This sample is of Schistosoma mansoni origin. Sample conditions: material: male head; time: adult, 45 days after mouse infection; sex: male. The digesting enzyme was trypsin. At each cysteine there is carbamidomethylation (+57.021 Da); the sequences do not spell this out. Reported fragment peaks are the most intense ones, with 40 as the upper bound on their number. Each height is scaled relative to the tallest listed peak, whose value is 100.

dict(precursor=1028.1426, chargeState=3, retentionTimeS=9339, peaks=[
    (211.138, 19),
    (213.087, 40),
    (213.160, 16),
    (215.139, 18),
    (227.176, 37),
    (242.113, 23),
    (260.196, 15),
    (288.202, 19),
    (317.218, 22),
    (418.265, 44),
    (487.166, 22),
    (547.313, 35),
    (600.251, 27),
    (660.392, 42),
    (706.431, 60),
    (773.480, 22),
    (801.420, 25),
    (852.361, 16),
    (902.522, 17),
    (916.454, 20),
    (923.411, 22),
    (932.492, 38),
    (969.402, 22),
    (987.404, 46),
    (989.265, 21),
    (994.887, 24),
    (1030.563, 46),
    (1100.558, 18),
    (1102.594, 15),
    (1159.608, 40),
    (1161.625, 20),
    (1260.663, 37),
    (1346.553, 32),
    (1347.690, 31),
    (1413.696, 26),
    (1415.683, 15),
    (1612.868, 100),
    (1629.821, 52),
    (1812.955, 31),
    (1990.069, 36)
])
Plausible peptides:
1) M[Oxidation]MSGIHQDAPDFIEM[Oxidation]STEQEILETGIK, probability 55%
2) MM[Oxidation]SGIHQDAPDFIEM[Oxidation]STEQEILETGIK, probability 40%
The site of the modification is ambiguous.
Taxon: Schistosoma mansoni
Measured neutral mass: 3081.406 Da
Fragment matches under the best match: 987.404 b9, 1030.563 y9, 418.265 y4, 660.392 y6, 1159.608 y10, 1260.663 y11, 547.313 y5, 1346.553 b12, 1347.690 y12, 600.251 b11++, 317.218 y3, 773.480 y7, 969.402 b9-H2O, 902.522 y8, 852.361 b8-CH4SO, 260.196 y2